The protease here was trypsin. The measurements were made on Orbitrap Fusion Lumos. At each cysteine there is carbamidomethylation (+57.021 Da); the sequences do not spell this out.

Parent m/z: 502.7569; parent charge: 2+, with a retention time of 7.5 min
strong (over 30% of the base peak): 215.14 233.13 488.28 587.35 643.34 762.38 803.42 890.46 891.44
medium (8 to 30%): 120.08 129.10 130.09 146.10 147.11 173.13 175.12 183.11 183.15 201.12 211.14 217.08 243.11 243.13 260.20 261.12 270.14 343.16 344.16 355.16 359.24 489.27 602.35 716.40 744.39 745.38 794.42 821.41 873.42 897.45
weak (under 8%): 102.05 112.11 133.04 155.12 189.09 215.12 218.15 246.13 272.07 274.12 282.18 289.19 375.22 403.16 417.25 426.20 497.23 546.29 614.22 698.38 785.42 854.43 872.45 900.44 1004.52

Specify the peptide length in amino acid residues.
8 amino acid residues.

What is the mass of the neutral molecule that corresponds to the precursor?
1003.499 Da, where the mass equals 2 times (m/z − 1.00728).

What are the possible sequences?
IECLNDIK - near certain

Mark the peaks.
y1 147.11
y2 260.20
y3 375.22
y4 489.27
y5 602.35
y6 762.38
b2 243.13
b3 403.16
y1-H2O 129.10
y1-NH3 130.09
y7-H2O 873.42
a2 215.14
int. LND 343.16
E immonium 102.05
C(cam) immonium 133.04

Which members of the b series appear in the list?
b2 and b3.

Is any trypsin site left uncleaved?
There are none.